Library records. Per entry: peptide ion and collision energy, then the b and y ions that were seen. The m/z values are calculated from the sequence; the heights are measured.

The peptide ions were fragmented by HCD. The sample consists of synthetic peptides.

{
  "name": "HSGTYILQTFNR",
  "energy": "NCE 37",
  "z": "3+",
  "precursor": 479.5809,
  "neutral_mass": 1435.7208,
  "mz_values": [175.119, 225.098, 282.120, 289.162, 383.167, 436.230, 537.278, 546.231, 659.315, 665.337, 772.399, 778.421, 891.505],
  "intensity_values": [305, 356, 74, 169, 300, 373, 899, 999, 660, 864, 66, 398, 14],
  "assignment": ["y1", "b2", "b3", "y2", "b4", "y3", "y4", "b5", "b6", "y5", "b7", "y6", "y7"]
}

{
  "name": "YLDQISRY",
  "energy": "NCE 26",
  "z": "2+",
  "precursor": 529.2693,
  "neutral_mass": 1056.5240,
  "mz_values": [182.081, 277.155, 333.682, 338.182, 391.196, 392.182, 425.214, 438.732, 447.738, 520.240, 538.298, 633.324, 666.357, 720.356, 781.384, 876.457, 894.468],
  "intensity_values": [19, 257, 4, 28, 17, 87, 212, 31, 27, 69, 163, 26, 172, 6, 999, 21, 130],
  "assignment": ["y1", "b2", "y5 2+", "y2", "y6 2+", "b3", "y3", "b7 2+", "y7 2+", "b4", "y4", "b5", "y5", "b6", "y6", "b7", "y7"]
}

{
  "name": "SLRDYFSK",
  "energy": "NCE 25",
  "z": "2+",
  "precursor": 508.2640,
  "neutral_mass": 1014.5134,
  "mz_values": [147.113, 201.123, 234.145, 381.213, 435.211, 472.251, 544.277, 782.383, 869.415],
  "intensity_values": [999, 526, 731, 147, 171, 485, 377, 702, 667],
  "assignment": ["y1", "b2", "y2", "y3", "b7 2+", "b4", "y4", "b6", "b7"]
}

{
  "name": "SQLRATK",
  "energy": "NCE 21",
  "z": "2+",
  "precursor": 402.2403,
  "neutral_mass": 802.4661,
  "mz_values": [147.113, 216.098, 248.160, 319.198, 329.182, 329.188, 358.724, 475.299, 485.283, 556.320, 588.383, 657.368, 716.441],
  "intensity_values": [481, 602, 112, 51, 117, 117, 166, 187, 79, 109, 999, 777, 28],
  "assignment": ["y1", "b2", "y2", "y3", "b3", "b6 2+", "y6 2+", "y4", "b4", "b5", "y5", "b6", "y6"]
}

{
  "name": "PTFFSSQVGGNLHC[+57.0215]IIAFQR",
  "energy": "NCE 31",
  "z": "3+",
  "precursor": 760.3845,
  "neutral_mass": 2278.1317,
  "mz_values": [175.119, 199.108, 303.178, 346.176, 450.246, 493.245, 521.283, 522.774, 580.277, 634.367, 636.338, 667.309, 693.359, 742.893, 747.451, 795.367, 806.922, 850.438, 893.954, 907.482, 967.489, 1041.023, 1044.541, 1091.547, 1385.711, 1484.779],
  "intensity_values": [345, 763, 85, 390, 140, 112, 539, 177, 137, 336, 123, 84, 645, 706, 232, 88, 131, 655, 999, 580, 790, 670, 551, 493, 376, 145],
  "assignment": ["y1", "b2", "y2", "b3", "y3", "b4", "y4", "y8 2+", "b5", "y5", "y10 2+", "b6", "y12 2+", "y13 2+", "y6", "b7", "y14 2+", "y15 2+", "y16 2+", "y7", "y17 2+", "y18 2+", "y8", "y19 2+", "y12", "y13"]
}

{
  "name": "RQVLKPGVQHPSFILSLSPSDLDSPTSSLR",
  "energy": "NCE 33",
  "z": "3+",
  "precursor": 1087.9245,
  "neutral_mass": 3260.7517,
  "mz_values": [175.119, 375.235, 384.235, 497.319, 572.341, 620.867, 625.414, 660.367, 664.383, 737.917, 747.400, 794.460, 851.002, 862.427, 878.557, 894.518, 951.060, 975.511, 994.576, 1006.616, 1143.675, 1177.570, 1274.622, 1361.654, 1474.738, 1561.770, 1674.854],
  "intensity_values": [228, 52, 62, 135, 957, 173, 493, 177, 198, 530, 959, 725, 373, 144, 80, 256, 260, 332, 204, 194, 500, 88, 999, 627, 211, 440, 188],
  "assignment": ["y1", "y3", "b3", "b4", "b10 2+", "b11 2+", "b5", "y6", "b12 2+", "b13 2+", "y7", "b14 2+", "b15 2+", "y8", "b8", "b16 2+", "b17 2+", "y9", "b18 2+", "b9", "b10", "y11", "y12", "y13", "y14", "y15", "y16"]
}

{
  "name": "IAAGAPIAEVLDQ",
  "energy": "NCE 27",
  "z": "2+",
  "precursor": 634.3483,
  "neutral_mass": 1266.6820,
  "mz_values": [147.076, 185.128, 256.166, 262.103, 313.187, 375.187, 384.224, 474.256, 481.277, 594.361, 665.398, 794.441, 884.472, 893.509, 1006.593, 1121.620],
  "intensity_values": [405, 281, 70, 398, 172, 117, 454, 102, 161, 288, 233, 999, 172, 789, 162, 425],
  "assignment": ["y1", "b2", "b3", "y2", "b4", "y3", "b5", "y4", "b6", "b7", "b8", "b9", "y8", "b10", "b11", "b12"]
}

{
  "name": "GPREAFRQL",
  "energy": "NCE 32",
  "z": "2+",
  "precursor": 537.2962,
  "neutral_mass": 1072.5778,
  "mz_values": [132.102, 155.081, 260.160, 311.183, 382.208, 407.720, 416.262, 440.225, 460.259, 471.749, 508.785, 511.262, 563.330, 634.367, 658.331, 763.410],
  "intensity_values": [155, 94, 80, 126, 81, 999, 102, 114, 99, 186, 161, 140, 158, 320, 340, 472],
  "assignment": ["y1", "b2", "y2", "b3", "y6 2+", "b7 2+", "y3", "b4", "y7 2+", "b8 2+", "y8 2+", "b5", "y4", "y5", "b6", "y6"]
}

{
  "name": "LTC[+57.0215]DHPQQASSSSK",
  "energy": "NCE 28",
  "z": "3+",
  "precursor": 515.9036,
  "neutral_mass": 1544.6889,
  "mz_values": [215.139, 460.228, 495.241, 528.757, 586.271, 666.286, 716.810, 919.448],
  "intensity_values": [216, 237, 83, 106, 68, 999, 978, 112],
  "assignment": ["b2", "y9 2+", "y5", "y10 2+", "y11 2+", "y12 2+", "y13 2+", "y9"]
}